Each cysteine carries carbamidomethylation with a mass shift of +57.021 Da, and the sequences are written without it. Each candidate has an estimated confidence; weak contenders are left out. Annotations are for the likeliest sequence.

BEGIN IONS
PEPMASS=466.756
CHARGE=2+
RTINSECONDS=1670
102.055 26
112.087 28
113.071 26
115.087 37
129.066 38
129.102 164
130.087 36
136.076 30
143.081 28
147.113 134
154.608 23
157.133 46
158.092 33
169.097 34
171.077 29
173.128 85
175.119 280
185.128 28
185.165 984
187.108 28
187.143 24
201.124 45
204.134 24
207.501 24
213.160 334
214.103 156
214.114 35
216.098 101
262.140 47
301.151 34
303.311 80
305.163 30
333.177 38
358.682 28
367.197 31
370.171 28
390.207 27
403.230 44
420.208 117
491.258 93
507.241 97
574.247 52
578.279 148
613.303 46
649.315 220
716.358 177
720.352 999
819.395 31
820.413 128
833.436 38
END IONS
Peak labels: y1 = 147.113, y2 = 262.140, y3 = 333.177, y4 = 420.208, y5 = 507.241, y6 = 578.279, y7 = 649.315, y8 = 720.352, y9 = 833.436, b2 = 213.160, y1-H2O = 129.102, y1-NH3 = 130.087, a2 = 185.165, internal AA-CO = 115.087, internal AA = 143.081, internal IA-CO = 157.133, internal IA = 185.128, internal AAAS = 301.151
Top candidate: VIAAASSADK (high)
Mods: none | Calculated monoisotopic mass: 931.4975 Da | Backbone bonds with an ion: 9 of 9 | Measured neutral mass: 931.497 Da | Stretches of unproven order: none

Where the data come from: Cleaved with trypsin. Spectra from Q Exactive HF.